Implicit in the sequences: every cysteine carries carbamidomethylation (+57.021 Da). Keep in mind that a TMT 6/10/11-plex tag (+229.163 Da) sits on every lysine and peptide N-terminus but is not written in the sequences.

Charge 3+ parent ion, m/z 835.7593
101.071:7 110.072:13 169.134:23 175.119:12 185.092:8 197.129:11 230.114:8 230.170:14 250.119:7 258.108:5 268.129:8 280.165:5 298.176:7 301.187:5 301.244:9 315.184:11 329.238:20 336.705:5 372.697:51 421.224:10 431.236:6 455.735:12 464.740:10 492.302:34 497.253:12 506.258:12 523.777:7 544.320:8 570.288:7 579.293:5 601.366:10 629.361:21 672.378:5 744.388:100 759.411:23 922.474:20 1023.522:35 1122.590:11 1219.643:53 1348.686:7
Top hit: VYHDPSTQEPVTYSQLQQR
Confidence: confident, 99%
Modifications: only the fixed ones
Molecular formula: C107[13C]4H170N29[15N]O36
Precursor mass error: +2.5 ppm
Cleavages seen: 16 of 18
Taxon: Mus musculus
Measured neutral mass: 2504.256 Da
Order taken from the database: T7-Q8
Peak assignments: {"y1": 175.119, "y3": 431.236, "y4": 544.320, "y5": 672.378, "y6": 759.411, "y7": 922.474, "y8": 1023.522, "y9": 1122.590, "y10": 1219.643, "y11": 1348.686, "b1": 329.238, "b2": 492.302, "b3": 629.361, "b3++": 315.184, "b4": 744.388, "b4++": 372.697, "b5++": 421.224, "b6++": 464.740, "b8++": 579.293, "b6-H2O++": 455.735, "b7-H2O++": 506.258, "b8-H2O++": 570.288, "a1": 301.244, "a3": 601.366, "int PV-CO": 169.134, "int PS": 185.092, "int PV": 197.129, "int TQ": 230.114, "int QE": 258.108, "int PVT-H2O": 280.165, "int PVT": 298.176, "immonium Q": 101.071, "immonium H": 110.072, "tag ion": 230.170}

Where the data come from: Sample source (organism): Mus musculus. Conditions of this sample: material: heart; mixed conditions: sexes and strains or genotypes in one TMT set; fraction: 3. The peptides come from proteins digested with trypsin. Spectra were recorded on Q Exactive HF using HCD fragmentation.